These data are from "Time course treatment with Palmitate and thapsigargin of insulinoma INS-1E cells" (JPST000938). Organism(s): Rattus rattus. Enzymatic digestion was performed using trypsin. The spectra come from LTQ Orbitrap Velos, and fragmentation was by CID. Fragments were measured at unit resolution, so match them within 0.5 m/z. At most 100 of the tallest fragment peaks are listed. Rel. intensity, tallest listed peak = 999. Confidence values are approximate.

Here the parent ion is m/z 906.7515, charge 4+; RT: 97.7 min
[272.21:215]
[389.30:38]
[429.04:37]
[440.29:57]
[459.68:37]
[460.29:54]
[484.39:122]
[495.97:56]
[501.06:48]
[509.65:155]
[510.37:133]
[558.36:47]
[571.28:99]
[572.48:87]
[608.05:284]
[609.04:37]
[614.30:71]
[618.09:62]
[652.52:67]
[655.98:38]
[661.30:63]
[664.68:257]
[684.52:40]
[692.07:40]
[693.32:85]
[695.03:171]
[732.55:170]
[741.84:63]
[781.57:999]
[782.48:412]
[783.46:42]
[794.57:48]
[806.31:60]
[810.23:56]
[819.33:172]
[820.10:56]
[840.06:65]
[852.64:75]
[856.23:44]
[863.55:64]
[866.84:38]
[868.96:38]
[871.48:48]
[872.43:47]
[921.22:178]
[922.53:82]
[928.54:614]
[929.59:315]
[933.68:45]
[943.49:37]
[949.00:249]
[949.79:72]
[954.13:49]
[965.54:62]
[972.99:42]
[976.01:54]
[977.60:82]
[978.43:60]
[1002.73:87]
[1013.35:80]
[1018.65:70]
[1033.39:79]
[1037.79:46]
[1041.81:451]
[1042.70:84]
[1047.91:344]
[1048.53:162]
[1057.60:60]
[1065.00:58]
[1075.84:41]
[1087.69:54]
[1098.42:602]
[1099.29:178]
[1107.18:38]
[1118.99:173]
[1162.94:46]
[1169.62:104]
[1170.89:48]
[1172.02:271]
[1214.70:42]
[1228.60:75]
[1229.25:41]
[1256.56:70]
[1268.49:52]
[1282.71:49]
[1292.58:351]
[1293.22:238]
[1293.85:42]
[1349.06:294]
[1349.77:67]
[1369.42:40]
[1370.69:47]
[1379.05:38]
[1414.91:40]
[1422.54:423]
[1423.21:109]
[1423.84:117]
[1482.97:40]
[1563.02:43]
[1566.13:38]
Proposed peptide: [iTRAQ8plex]-TRAGTQVPVLGPEDDLAGIFLQIFPLSPDPR [almost certain, 99%]
Modifications: an iTRAQ 8-plex tag on the N-terminus
Calculated monoisotopic mass: 3622.9666 Da
Error: +2.8 ppm
Cleavages seen: 17 of 30
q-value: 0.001
Measured neutral mass: 3622.977 Da
Marked peaks: 272.21 (y2) | 484.39 (y4) | 571.28 (y5) | 608.05 (b9^2) | 664.68 (b10^2) | 684.52 (y6) | 693.32 (b11^2) | 781.57 (y7) | 782.48 (y7 M+1) | 921.22 (b15^2) | 928.54 (y8) | 929.59 (y8 M+1) | 977.60 (b16^2) | 1013.35 (b17^2) | 1018.65 (b7) | 1041.81 (b18^2 or y9) | 1098.42 (b19^2) | 1169.62 (y10) | 1172.02 (b20^2) | 1214.70 (b9) | 1282.71 (y11) | 1292.58 (b22^2) | 1349.06 (b23^2) | 1422.54 (b24^2)